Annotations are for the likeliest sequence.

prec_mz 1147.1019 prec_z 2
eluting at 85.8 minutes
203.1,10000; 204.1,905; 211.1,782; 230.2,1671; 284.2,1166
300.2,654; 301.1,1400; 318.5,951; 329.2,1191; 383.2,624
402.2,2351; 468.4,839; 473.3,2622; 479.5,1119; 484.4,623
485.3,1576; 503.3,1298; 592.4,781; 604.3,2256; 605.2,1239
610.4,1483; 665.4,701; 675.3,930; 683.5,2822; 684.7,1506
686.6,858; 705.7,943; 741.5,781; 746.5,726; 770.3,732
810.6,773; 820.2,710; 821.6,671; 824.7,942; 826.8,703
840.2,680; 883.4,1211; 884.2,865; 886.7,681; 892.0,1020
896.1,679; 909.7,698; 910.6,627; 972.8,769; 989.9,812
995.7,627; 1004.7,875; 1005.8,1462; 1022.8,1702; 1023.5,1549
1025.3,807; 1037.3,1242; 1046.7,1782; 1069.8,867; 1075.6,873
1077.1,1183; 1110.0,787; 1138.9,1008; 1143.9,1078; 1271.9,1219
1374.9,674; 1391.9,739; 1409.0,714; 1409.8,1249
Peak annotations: 203.1 = y2 +PS | 503.3 = y5 +QGD | 604.3 = y6 +T | 675.3 = y7 +A | 329.2 = b3 +EKA | 610.4 = b6 +PAI | 1409.0 = b14 | 896.1 = b18^2 | 300.2 = y3-H2O | 485.3 = y5-H2O | 770.3 = y8-H2O | 592.4 = b6-H2O | 1004.7 = b10-H2O | 1391.9 = b14-NH3 | 230.2 = a2 | 301.1 = y3-NH3 or a3
Potential peptides:
  EKAPAILADLPTTSPLATQGDPS - 0.99
Chemical formula: C100H165N25O36
Monoisotopic mass: 2292.1849 Da
Share of listed intensity explained: 35%
Bond coverage: 7 of 22
Order not fixed by the main ion series: E1-A3, P4-I6, L7-S14, P15-L16, Q19-D21, P22-S23

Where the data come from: The sample derives from Methylorubrum extorquens PA1. Recorded for this sample: strain: PA1; material: bacterial cells. Digestion protease: trypsin. Note that the data were acquired on Orbitrap Fusion with HCD fragmentation. Expect fragment mass errors of up to 0.5 m/z.